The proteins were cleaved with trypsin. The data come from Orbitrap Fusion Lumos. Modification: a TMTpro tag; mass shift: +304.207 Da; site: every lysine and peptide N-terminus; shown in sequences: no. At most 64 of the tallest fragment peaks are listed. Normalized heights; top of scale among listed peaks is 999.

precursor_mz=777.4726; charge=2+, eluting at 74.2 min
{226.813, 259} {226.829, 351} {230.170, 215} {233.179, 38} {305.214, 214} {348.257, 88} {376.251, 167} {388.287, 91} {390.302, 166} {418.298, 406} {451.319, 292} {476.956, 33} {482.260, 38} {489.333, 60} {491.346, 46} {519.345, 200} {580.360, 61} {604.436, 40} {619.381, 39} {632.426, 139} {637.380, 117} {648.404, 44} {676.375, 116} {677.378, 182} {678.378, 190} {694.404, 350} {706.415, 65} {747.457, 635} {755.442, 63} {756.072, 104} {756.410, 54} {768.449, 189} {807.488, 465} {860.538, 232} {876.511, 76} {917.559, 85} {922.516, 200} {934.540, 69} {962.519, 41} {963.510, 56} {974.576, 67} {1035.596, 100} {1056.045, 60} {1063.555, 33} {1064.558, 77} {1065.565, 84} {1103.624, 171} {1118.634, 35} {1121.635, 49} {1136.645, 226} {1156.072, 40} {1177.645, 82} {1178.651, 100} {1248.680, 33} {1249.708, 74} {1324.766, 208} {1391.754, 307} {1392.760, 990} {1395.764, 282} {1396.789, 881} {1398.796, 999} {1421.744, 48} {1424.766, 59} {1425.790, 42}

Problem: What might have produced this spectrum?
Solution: LTLDLGGEK (near certain, 99%)

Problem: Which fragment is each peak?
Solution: whole tag (305.214), a1 (390.302), b1 (418.298), y1 (451.319), a2 (491.346), b2 (519.345), y2 (580.360), a3 (604.436), b3 (632.426), y3 (637.380), y4-NH3 (677.378), y4 (694.404), b4 (747.457), y5 (807.488), b5 (860.538), b6 (917.559), y6 (922.516), b7 (974.576), y7 (1035.596), b8 (1103.624), y8-H2O (1118.634), y8 (1136.645)